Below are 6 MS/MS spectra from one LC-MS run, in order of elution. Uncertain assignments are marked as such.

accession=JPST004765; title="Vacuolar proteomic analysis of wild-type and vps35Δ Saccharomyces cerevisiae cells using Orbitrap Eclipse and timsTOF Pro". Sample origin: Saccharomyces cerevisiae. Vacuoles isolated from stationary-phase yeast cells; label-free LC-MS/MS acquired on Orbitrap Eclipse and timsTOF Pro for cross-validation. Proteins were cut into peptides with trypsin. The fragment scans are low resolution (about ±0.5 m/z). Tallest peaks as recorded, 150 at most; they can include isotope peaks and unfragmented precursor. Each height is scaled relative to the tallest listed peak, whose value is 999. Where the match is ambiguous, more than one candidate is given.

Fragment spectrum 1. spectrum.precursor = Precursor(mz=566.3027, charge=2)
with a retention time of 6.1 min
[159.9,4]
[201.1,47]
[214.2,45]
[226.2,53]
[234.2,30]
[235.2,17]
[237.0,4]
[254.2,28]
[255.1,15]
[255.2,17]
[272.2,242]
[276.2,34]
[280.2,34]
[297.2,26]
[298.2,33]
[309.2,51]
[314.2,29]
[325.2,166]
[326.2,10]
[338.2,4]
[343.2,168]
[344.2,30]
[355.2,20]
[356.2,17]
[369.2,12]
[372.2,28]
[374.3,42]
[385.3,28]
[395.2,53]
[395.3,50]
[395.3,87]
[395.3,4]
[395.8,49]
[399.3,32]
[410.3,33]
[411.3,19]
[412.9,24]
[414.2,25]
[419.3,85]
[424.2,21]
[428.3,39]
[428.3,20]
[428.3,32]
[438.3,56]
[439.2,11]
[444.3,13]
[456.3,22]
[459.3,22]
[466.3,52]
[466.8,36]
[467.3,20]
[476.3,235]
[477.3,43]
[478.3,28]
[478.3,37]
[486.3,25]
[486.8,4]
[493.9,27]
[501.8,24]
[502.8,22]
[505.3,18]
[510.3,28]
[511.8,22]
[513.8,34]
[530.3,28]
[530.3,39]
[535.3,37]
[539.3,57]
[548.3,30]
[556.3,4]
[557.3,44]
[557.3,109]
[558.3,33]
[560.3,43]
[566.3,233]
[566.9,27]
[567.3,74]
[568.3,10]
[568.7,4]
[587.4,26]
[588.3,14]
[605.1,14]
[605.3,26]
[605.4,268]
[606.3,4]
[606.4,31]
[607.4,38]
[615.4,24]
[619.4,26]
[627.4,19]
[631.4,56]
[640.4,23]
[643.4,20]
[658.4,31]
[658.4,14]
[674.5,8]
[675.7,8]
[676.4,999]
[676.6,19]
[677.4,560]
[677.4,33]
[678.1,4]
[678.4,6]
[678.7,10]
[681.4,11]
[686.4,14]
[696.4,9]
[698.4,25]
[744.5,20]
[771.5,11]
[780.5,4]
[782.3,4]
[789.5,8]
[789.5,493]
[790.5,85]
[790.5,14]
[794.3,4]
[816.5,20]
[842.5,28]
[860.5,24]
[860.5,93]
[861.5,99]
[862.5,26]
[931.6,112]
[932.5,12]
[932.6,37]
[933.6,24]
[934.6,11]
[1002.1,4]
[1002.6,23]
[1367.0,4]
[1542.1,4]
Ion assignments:
- b2, 201.1
- y2, 234.2
- b3-H2O, 254.2
- b3, 272.2
- b4-H2O, 325.2
- b4, 343.2
- y7^2+, 395.3
- y3, 419.3
- a5, 428.3
- b5-H2O, 438.3
- b5-H2O iso1, 439.2
- b5, 456.3
- y4-NH3, 459.3
- y9^2+, 466.3
- y4, 476.3
- y4 iso1, 477.3
- y10^2+, 501.8
- prec-H2O^2+, 557.3
- y5-H2O, 587.4
- y5, 605.4
- y5 iso1, 606.3
- y6-H2O, 658.4
- y6, 676.4
- y7, 789.5
- y7 iso1, 790.5
- y8-H2O, 842.5
- y8, 860.5
- y9, 931.6
- y9 iso1, 932.5
- y10, 1002.6
Putative IDs:
1) EAAAIAEGK[Carbamidomethyl]SK [fair]

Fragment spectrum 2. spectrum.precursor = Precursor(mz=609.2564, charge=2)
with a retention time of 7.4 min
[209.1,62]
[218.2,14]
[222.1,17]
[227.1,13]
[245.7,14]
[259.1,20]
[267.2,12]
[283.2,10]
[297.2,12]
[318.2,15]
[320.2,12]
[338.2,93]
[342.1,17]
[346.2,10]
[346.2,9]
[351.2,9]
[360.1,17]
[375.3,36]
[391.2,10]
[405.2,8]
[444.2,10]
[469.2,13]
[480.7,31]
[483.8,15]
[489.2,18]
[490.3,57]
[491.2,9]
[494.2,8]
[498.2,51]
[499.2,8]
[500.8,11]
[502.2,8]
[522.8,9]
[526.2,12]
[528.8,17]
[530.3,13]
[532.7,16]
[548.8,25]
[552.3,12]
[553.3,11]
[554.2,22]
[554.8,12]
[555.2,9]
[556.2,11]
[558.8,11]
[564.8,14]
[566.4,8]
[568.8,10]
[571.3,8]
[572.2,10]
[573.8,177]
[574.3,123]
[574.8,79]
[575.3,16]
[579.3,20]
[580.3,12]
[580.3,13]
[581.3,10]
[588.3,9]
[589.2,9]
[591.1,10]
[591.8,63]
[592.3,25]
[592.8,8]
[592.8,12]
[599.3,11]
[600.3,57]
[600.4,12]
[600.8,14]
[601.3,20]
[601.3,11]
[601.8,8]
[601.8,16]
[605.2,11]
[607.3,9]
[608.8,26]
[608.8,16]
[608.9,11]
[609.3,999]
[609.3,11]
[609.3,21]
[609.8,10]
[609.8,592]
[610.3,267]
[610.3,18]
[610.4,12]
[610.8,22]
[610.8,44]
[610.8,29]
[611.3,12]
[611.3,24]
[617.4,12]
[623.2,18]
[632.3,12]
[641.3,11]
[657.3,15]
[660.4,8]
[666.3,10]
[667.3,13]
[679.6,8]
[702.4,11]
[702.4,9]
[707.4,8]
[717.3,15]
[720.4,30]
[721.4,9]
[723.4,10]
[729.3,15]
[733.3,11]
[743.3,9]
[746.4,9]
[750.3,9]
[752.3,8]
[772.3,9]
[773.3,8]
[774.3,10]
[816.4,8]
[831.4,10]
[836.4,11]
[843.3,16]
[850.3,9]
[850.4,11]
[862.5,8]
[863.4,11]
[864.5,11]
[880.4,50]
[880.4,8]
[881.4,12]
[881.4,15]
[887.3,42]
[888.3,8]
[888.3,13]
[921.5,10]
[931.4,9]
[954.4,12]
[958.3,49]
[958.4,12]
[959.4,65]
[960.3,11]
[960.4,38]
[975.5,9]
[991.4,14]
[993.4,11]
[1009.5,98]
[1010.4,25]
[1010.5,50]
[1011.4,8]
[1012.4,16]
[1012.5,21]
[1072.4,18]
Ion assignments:
- b2, 209.1
- b3-H2O, 320.2
- b3, 338.2
- y3, 375.3
- y4, 490.3
- y4 iso1, 491.2
- b4, 498.2
- b4 iso1, 499.2
- y9^2+, 573.8
- b5, 599.3
- prec-H2O^2+, 600.3
- y6-H2O, 702.4
- y6, 720.4
- y6 iso1, 721.4
- b7, 843.3
- y7-NH3, 863.4
- y7, 880.4
- b8, 958.3
- y8-H2O, 991.4
- y8, 1009.5
- y8 iso1, 1010.4
Putative IDs:
1) AHEC[Carbamidomethyl]TEDDLK [firm]

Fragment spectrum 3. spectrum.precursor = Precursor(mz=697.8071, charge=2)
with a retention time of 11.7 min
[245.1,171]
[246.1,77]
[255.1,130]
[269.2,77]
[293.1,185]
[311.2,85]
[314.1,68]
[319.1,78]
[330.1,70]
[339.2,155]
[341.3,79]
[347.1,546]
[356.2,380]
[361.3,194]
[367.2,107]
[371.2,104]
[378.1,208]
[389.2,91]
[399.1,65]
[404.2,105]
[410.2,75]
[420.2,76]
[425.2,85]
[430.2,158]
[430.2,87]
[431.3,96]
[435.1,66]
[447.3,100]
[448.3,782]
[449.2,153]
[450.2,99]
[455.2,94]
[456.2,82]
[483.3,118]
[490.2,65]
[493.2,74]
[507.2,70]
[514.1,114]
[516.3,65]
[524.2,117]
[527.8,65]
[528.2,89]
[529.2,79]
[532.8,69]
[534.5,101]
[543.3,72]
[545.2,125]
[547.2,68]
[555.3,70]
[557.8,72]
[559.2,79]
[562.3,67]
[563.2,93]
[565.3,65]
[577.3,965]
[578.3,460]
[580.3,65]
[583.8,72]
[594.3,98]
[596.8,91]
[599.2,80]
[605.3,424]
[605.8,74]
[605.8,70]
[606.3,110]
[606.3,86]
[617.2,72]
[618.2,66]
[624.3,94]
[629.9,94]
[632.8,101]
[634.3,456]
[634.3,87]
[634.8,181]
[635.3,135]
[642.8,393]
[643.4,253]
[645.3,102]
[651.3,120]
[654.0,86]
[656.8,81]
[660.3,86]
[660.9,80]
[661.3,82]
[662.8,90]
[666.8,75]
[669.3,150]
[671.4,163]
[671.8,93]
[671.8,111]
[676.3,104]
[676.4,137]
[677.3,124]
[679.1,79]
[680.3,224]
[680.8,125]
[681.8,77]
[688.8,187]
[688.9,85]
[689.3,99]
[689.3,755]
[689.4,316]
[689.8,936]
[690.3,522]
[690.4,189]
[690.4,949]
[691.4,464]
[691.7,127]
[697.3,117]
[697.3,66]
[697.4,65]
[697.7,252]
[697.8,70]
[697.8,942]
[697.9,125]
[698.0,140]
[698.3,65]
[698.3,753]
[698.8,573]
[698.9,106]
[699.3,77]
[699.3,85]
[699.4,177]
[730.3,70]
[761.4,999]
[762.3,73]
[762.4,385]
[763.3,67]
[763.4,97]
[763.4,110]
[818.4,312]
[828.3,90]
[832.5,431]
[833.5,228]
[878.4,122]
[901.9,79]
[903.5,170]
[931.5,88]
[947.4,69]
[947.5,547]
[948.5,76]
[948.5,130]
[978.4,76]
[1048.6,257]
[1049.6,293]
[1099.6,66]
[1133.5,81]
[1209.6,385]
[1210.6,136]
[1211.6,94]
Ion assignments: no assignments
Putative IDs: not identified

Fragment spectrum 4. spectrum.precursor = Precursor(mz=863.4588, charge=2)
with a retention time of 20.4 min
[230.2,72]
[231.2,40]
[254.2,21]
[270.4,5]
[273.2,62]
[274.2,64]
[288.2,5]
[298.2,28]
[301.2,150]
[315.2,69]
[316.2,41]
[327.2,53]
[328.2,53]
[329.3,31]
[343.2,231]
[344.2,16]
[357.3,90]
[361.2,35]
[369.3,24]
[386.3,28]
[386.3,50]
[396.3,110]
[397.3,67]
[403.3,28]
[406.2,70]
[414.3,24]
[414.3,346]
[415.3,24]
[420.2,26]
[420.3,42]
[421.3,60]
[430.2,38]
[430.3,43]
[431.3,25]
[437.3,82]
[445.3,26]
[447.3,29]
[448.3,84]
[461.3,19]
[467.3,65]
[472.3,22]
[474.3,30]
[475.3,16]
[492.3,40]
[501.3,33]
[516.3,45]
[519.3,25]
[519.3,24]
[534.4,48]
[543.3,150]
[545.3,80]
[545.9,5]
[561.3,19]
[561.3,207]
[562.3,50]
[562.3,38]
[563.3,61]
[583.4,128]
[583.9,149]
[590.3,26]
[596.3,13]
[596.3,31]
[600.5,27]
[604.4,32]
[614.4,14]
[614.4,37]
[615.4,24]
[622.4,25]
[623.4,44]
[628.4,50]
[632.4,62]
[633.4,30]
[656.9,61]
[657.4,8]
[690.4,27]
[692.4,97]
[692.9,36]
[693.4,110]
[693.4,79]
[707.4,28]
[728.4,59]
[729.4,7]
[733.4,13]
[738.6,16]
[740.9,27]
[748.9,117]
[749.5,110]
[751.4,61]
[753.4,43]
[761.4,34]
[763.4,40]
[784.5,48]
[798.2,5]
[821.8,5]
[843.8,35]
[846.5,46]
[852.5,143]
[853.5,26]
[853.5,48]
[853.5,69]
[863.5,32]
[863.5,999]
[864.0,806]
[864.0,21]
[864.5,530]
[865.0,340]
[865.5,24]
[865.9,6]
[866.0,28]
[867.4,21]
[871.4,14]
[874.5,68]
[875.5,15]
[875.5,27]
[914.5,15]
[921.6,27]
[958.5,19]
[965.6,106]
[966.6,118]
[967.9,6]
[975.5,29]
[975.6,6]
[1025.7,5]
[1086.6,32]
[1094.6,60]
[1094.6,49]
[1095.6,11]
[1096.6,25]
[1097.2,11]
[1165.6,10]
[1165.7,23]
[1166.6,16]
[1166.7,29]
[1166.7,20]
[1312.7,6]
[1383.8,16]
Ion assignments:
- b3, 230.2
- y2, 274.2
- a4, 315.2
- b4, 343.2
- a5, 386.3
- b5-H2O, 396.3
- b5, 414.3
- b5 iso1, 415.3
- y3-NH3, 420.3
- y3, 437.3
- b6-H2O, 543.3
- b6, 561.3
- b6 iso1, 562.3
- y9^2+, 583.4
- b7-H2O, 614.4
- y4, 622.4
- b7, 632.4
- b7 iso1, 633.4
- y10^2+, 656.9
- y11^2+, 692.4
- y12^2+, 748.9
- y5, 751.4
- b8, 761.4
- y13^2+, 784.5
- a9, 846.5
- y6, 852.5
- y6 iso1, 853.5
- b9, 874.5
- b9 iso1, 875.5
- y7, 965.6
- b10, 975.5
- b11-H2O, 1086.6
- y8, 1094.6
- y9, 1165.7
- y9 iso1, 1166.6
- y10, 1312.7
- y11, 1383.8
Putative IDs:
1) SAALAFAEITEK[Carbamidomethyl]YVR [fair]

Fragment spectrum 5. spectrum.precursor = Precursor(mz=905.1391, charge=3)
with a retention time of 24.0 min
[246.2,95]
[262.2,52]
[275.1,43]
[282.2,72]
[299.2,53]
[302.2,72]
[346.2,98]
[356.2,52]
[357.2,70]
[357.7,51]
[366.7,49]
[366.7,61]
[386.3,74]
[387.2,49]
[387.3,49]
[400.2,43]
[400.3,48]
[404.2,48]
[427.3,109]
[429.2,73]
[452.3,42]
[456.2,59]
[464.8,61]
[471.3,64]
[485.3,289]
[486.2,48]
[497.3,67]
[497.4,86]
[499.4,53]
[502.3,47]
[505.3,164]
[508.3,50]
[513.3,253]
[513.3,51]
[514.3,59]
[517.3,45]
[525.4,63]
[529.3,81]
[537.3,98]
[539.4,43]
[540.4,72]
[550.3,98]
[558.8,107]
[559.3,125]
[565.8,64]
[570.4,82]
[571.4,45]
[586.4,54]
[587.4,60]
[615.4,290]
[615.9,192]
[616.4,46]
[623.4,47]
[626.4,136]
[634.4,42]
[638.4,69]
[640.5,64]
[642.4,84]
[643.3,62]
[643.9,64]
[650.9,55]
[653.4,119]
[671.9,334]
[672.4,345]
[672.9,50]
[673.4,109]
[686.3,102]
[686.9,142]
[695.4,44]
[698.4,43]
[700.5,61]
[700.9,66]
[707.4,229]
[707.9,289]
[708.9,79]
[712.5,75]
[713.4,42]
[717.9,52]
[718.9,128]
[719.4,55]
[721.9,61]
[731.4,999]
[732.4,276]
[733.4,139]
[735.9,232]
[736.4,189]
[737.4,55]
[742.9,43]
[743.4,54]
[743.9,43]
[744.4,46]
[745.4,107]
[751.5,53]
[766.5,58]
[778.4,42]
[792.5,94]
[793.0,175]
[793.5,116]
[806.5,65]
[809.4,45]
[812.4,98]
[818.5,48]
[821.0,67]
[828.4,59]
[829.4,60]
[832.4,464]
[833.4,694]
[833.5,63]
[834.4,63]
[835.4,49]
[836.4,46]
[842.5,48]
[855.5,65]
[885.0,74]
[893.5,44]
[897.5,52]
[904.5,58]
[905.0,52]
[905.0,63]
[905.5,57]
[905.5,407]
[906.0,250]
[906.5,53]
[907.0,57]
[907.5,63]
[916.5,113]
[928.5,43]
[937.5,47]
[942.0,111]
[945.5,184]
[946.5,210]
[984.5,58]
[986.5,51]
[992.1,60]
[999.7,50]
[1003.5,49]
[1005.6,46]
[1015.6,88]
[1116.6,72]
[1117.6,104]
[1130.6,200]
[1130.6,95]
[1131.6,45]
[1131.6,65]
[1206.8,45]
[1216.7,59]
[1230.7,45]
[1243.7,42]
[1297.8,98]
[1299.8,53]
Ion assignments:
- y3-H2O, 386.3
- y3, 404.2
- y4, 505.3
- y9^2+, 537.3
- a6 or b12^2+, 615.4
- y5, 634.4
- b13^2+, 671.9
- y13^2+, 686.3
- b14^2+, 707.4
- y6, 731.4
- y6 iso1, 732.4
- b15^2+, 735.9
- y14^2+, 742.9
- b16^2+, 792.5
- y7, 832.4
- y8, 945.5
- b9, 946.5
- b10, 1003.5
- b11, 1116.6
- y10, 1130.6
- y11, 1243.7
Putative IDs:
1) VIADEDTTTGLLLAGIGQITPETQEK [good]

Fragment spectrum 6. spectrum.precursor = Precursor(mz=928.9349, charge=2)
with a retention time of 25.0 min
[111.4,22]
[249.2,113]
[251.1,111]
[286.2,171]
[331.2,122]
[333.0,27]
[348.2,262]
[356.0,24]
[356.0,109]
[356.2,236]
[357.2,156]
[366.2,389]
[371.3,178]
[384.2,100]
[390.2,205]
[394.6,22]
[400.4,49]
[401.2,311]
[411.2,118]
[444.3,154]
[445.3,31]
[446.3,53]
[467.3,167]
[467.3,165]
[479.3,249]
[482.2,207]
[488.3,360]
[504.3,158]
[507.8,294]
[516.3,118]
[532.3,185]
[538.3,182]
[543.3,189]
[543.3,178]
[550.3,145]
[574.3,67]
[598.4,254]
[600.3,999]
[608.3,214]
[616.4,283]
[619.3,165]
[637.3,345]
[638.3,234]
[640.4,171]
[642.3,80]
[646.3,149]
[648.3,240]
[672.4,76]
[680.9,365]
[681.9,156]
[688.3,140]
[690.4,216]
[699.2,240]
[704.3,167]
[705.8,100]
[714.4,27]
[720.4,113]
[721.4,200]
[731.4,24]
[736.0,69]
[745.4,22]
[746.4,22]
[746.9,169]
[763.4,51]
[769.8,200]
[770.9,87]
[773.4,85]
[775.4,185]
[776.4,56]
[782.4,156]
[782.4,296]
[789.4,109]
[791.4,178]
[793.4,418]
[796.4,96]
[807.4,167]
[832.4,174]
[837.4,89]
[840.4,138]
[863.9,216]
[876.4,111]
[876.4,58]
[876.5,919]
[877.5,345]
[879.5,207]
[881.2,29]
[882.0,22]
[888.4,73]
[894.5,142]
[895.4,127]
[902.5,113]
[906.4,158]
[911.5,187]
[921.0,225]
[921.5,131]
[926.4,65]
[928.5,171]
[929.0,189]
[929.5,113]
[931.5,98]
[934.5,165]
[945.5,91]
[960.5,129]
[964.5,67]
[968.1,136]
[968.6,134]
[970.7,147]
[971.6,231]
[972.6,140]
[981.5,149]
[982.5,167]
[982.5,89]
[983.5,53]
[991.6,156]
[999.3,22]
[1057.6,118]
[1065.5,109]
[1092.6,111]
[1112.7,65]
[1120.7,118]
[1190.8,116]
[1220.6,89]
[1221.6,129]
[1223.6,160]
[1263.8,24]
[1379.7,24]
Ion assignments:
- a2, 249.2
- y2, 251.1
- y3-H2O, 348.2
- b3-H2O, 356.2
- y3, 366.2
- y4, 479.3
- y5-H2O, 532.3
- y5, 550.3
- y6-H2O, 619.3
- y6, 637.3
- b6-H2O, 745.4
- b6, 763.4
- y8-H2O, 775.4
- y8-H2O iso1, 776.4
- y8, 793.4
- b7, 876.5
- b7 iso1, 877.5
- y9, 894.5
- b8-H2O, 945.5
- y10, 981.5
- b11, 1220.6
Putative IDs:
1) IYPEEMISTGVSAIDTM [good]